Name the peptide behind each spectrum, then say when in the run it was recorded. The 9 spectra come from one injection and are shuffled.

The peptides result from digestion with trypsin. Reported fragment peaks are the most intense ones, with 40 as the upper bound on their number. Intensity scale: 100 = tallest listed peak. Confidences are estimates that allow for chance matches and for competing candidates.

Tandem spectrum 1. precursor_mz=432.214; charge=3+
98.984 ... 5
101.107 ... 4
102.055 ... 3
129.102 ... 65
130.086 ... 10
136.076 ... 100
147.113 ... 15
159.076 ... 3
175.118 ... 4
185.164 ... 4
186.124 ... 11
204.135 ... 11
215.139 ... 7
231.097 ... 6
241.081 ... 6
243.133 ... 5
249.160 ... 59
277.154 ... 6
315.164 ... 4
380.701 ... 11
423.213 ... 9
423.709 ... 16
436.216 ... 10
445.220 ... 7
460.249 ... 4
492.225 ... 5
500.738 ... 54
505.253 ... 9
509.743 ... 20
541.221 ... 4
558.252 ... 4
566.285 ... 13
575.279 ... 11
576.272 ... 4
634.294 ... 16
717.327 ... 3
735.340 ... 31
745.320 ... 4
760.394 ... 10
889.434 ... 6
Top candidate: YIEEGKDQQGK (99%)
Annotated peaks: 101.107: imm. K | 102.055: imm. E | 129.102: y1-H2O | 130.086: y1-NH3 | 136.076: imm. Y | 147.113: y1 | 186.124: y2-H2O | 204.135: y2 | 215.139: internal-IE-CO | 243.133: internal-IE | 249.160: a2 | 277.154: b2 | 315.164: y3-NH3 | 380.701: y7 2+ | 436.216: y8-H2O 2+ | 445.220: y8 2+ | 460.249: y4 | 500.738: y9-H2O 2+ | 509.743: y9 2+ | 558.252: y5-NH3 | 566.285: y10 2+ | 575.279: y5 | 760.394: y7 | 889.434: y8
Recorded at 10.5 min

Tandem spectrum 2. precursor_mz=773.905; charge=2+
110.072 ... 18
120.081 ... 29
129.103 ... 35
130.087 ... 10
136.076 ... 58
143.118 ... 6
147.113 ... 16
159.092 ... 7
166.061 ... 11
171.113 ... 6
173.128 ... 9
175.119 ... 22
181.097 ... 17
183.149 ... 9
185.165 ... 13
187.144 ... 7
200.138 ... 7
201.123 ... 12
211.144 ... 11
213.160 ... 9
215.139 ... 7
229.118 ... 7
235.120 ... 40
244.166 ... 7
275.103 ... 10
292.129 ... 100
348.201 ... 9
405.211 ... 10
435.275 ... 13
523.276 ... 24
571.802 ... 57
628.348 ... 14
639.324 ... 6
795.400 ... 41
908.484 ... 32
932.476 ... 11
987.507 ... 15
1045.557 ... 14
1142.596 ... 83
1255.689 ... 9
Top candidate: YQIPHISTGDIFR (99%)
Annotated peaks: 110.072: imm. H | 120.081: imm. F | 136.076: imm. Y | 173.128: internal-IS-CO | 175.119: y1 | 183.149: internal-IP-CO | 201.123: internal-IS | 211.144: internal-IP | 229.118: internal-DI | 235.120: internal-PH | 275.103: b2-NH3 | 292.129: b2 | 348.201: internal-IPH | 405.211: b3 | 435.275: y3 | 523.276: y9 2+ | 571.802: y10 2+ | 628.348: y11 2+ | 639.324: b5 | 795.400: y7 | 908.484: y8 | 1142.596: y10 | 1255.689: y11
Recorded at 49.1 min

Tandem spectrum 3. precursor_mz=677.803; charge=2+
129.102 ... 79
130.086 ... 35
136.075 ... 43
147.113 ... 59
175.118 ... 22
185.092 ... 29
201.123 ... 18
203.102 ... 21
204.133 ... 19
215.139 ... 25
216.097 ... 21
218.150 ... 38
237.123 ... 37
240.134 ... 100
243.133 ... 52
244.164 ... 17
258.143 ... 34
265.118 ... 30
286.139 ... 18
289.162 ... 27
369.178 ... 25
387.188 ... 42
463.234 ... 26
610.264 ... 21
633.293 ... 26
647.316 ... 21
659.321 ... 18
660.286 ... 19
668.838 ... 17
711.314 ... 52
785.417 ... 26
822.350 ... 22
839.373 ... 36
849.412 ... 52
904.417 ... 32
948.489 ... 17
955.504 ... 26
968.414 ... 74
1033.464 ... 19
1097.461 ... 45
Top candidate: GSLEEQTM[+15.9949]NMAK (98%)
Annotated peaks: 129.102: y1-H2O | 130.086: y1-NH3 | 147.113: y1 | 201.123: y2-NH3 | 215.139: internal-LE-CO | 218.150: y2 | 240.134: b3-H2O | 243.133: internal-LE | 258.143: b3 | 369.178: b4-H2O | 387.188: b4 | 463.234: y4 | 610.264: y5 | 647.316: y6-CH4SO | 711.314: y6 | 822.350: y7-NH3 | 839.373: y7 | 904.417: y8-CH4SO | 968.414: y8 | 1033.464: y9-CH4SO | 1097.461: y9
Recorded at 26.3 min

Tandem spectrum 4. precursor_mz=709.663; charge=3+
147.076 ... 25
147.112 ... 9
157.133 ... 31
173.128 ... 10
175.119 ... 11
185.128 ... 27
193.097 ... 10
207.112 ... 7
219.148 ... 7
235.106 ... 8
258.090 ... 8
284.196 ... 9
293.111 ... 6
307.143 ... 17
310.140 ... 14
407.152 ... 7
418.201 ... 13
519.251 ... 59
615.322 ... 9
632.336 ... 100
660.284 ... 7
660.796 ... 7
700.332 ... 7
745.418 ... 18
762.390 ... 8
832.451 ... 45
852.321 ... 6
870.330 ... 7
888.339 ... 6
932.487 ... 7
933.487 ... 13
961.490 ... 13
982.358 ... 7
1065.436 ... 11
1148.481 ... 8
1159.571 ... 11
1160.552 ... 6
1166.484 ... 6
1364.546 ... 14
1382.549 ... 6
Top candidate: ALEDKYDDDTESIITNER (99%)
Annotated peaks: 157.133: a2 | 175.119: y1 | 185.128: b2 | 418.201: y3 | 519.251: y4 | 632.336: y5 | 745.418: y6 | 832.451: y7 | 961.490: y8 | 1065.436: b9 | 1148.481: b10-H2O | 1166.484: b10 | 1364.546: b12-H2O | 1382.549: b12
Recorded at 38.4 min

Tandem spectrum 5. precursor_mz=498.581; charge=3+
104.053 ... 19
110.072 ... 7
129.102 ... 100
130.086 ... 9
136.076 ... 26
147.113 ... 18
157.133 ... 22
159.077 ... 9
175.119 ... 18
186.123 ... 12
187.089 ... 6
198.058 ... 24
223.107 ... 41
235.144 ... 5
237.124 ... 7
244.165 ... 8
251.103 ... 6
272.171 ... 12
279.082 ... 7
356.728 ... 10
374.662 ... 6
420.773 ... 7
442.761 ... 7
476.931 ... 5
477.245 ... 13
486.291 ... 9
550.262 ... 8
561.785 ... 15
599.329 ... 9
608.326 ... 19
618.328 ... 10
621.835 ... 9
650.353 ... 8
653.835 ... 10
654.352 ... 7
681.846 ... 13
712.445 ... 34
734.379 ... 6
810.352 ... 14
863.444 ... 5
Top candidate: MM[+15.9949]EDMKPQALKR (95%); or M[+15.9949]MEDMKPQALKR (5%)
The doubt is over which residue is modified.
Annotated peaks, taking the likeliest candidate: 104.053: imm. M | 175.119: y1 | 279.082: b2 | 356.728: y6 2+ | 420.773: y7 2+ | 477.245: precursor-CH4SO 3+ | 486.291: y8 2+ | 599.329: y10-H2O 2+ | 608.326: y10 2+ | 681.846: y11 2+ | 712.445: y6
Recorded at 19.0 min

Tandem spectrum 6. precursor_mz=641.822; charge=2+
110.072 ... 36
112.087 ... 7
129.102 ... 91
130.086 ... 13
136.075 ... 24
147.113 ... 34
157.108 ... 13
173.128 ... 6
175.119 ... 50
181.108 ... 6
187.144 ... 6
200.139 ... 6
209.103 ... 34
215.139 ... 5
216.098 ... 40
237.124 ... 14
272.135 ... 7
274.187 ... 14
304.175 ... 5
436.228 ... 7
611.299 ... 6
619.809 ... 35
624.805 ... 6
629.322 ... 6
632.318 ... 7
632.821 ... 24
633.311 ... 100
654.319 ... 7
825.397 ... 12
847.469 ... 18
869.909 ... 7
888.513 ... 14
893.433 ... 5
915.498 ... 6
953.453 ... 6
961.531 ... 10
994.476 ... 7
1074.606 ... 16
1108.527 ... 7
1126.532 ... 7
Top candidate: RETLETYTNR (99%)
Annotated peaks: 112.087: imm. R-NH3 | 136.075: imm. Y | 157.108: y1-H2O | 175.119: y1 | 272.135: y2-NH3 | 629.322: b5 | 632.821: precursor-H2O 2+ | 633.311: precursor-NH3 2+ | 654.319: y5 | 893.433: b7 | 994.476: b8 | 1108.527: b9 | 1126.532: y9
Recorded at 20.1 min

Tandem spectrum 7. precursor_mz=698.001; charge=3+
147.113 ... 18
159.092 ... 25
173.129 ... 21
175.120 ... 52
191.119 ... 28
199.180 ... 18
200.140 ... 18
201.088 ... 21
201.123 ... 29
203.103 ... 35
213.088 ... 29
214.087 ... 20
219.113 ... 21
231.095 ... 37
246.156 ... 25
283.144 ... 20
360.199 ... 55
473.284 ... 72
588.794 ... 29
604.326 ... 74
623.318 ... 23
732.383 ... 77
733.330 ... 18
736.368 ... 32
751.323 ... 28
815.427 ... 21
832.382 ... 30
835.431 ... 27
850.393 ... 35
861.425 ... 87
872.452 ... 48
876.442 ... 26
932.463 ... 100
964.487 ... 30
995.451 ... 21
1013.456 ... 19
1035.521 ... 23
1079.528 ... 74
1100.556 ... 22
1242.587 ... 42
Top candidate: TEATGYGAVYFAEQMLNAR (99%)
Annotated peaks: 175.120: y1 | 191.119: internal-FA-CO | 201.088: internal-EA | 203.103: a2 | 213.088: b2-H2O | 219.113: internal-FA | 231.095: b2 | 246.156: y2 | 360.199: y3 | 473.284: y4 | 604.326: y5 | 732.383: y6 | 751.323: b8 | 832.382: b9-H2O | 850.393: b9 | 861.425: y7 | 932.463: y8 | 995.451: b10-H2O | 1013.456: b10 | 1079.528: y9 | 1242.587: y10
Recorded at 56.4 min

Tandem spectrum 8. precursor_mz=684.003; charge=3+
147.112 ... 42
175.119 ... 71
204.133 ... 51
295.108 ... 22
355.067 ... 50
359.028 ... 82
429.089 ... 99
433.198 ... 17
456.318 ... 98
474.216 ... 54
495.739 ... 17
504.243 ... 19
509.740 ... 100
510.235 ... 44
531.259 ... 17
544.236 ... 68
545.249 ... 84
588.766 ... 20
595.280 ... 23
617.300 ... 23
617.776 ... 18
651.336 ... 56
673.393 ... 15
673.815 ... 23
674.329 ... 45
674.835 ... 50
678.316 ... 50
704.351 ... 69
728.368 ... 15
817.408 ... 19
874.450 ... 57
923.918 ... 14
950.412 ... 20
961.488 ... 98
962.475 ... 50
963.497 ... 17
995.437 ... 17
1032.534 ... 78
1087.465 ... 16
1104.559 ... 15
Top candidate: KDVHDTHNAASGLSLANDGK (99%)
Annotated peaks: 147.112: y1 | 204.133: y2 | 433.198: y4 | 474.216: b8 2+ | 504.243: y5 | 509.740: b9 2+ | 545.249: b10 2+ | 588.766: b11 2+ | 595.280: b5 | 673.815: b13 2+ | 678.316: precursor-NH3 3+ | 704.351: y7 | 728.368: y15 2+ | 874.450: y9 | 923.918: b18 2+ | 961.488: y10 | 1032.534: y11
Recorded at 19.5 min

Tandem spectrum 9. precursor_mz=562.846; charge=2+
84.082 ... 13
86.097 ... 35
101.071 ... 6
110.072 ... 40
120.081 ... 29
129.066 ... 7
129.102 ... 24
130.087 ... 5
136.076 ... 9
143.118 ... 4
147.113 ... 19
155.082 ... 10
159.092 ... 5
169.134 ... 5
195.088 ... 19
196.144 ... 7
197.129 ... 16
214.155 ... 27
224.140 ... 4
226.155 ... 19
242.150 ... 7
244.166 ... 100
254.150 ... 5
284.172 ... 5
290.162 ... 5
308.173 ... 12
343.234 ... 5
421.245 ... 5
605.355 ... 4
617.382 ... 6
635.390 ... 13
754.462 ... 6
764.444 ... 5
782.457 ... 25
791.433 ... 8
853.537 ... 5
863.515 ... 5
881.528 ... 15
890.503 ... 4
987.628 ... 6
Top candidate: HGILTLFVPK (99%)
Annotated peaks: 84.082: imm. K-NH3 | 86.097: imm. L/I | 110.072: imm. H | 120.081: imm. F | 129.102: y1-H2O | 130.087: y1-NH3 | 147.113: y1 | 169.134: internal-VP-CO | 195.088: b2 | 197.129: internal-VP | 226.155: y2-H2O | 244.166: y2 | 290.162: b3-H2O | 308.173: b3 | 343.234: y3 | 617.382: b6-H2O | 635.390: b6 | 754.462: a7 | 764.444: b7-H2O | 782.457: b7 | 853.537: a8 | 863.515: b8-H2O | 881.528: b8 | 987.628: y9
Recorded at 48.6 min